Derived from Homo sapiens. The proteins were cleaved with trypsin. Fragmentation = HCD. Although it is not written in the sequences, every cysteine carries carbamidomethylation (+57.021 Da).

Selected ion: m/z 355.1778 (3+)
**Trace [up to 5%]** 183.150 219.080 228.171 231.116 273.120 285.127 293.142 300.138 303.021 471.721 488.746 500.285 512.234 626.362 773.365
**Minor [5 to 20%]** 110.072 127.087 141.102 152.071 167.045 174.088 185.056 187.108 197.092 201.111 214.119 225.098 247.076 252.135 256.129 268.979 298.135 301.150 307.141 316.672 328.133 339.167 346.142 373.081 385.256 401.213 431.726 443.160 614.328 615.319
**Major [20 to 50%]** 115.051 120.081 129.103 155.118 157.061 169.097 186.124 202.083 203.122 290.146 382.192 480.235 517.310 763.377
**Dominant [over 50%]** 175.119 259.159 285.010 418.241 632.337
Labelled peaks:
- 174.088: a2
- 175.119: y1
- 185.056: b2-NH3
- 186.124: internal NV-CO
- 201.111: y3-NH3++
- 202.083: b2
- 203.122: internal VM-CO
- 214.119: internal NV
- 219.080: internal MD-CO
- 228.171: internal VK
- 231.116: internal VM
- 247.076: internal MD
- 259.159: y4++
- 273.120: y2-NH3
- 290.146: y2
- 301.150: b3
- 316.672: y5++
- 346.142: internal VMD
- 382.192: y6++
- 401.213: y3-NH3
- 418.241: y3
- 431.726: y7++
- 480.235: y8-NH3++
- 488.746: y8++
- 500.285: y4-NH3
- 517.310: y4
- 614.328: y5-H2O
- 632.337: y5
- 763.377: y6
Interpretation: SNVMDVKDR, 99%
Formula: C42H74N14O16S | Monoisotopic mass: 1062.5128 Da | Precursor mass error: -1.1 ppm | Cleavages seen: 8 of 8 | Measured neutral mass: 1062.512 Da | Residues whose order the peaks leave open: none